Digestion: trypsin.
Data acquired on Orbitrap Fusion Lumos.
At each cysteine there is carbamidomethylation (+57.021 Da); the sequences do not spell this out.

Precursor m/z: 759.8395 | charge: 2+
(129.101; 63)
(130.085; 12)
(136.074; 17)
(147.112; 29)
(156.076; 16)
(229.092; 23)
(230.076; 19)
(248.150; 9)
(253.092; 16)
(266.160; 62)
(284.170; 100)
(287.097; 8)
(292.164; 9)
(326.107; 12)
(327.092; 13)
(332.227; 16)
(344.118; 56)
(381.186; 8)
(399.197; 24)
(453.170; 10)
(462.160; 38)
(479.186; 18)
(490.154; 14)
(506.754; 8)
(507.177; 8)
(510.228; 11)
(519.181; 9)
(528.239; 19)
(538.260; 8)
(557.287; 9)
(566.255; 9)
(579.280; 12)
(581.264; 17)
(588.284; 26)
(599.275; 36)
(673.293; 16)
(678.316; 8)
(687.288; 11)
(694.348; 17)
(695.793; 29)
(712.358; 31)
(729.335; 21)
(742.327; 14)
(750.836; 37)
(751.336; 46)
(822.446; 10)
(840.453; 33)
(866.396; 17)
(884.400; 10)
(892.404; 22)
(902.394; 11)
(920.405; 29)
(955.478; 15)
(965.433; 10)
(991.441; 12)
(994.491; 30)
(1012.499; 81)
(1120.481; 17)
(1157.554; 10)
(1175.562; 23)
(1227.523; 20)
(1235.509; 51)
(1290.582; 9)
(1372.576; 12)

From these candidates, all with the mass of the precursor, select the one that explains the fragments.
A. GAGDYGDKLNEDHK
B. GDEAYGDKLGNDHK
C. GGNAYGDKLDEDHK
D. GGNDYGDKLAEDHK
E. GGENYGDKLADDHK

Choice D, GGNDYGDKLAEDHK. b and y ions matched: 8 for A, 6 for B, 10 for C, 21 for D and 6 for E.

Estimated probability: 99%
Fragment matches: y1-H2O at 129.10; y1-NH3 at 130.09; Y immonium at 136.07; y1 at 147.11; b3 at 229.09; int ND at 230.08; int DH at 253.09; y2-H2O at 266.16; y2 at 284.17; int GND at 287.10; b4-H2O at 326.11; b4-NH3 at 327.09; b4 at 344.12; y3-H2O at 381.19; y3 at 399.20; int AEDH at 453.17; a5 at 479.19; b5-NH3 at 490.15; y9++ at 506.75; b5 at 507.18; y4-H2O at 510.23; y4 at 528.24; y10-H2O++ at 579.28; y5-H2O at 581.26; y10++ at 588.28; y5 at 599.28; y6-H2O at 694.35; y6 at 712.36; precursor-H2O++ at 750.84; precursor-H2O++ isotope at 751.34; y7-H2O at 822.45; y7 at 840.45; b9-H2O at 902.39; b9 at 920.41; y8 at 955.48; b10 at 991.44; y9-H2O at 994.49; y9 at 1012.50; b11 at 1120.48; y10-H2O at 1157.55; y10 at 1175.56; b12 at 1235.51; y11 at 1290.58; b13 at 1372.58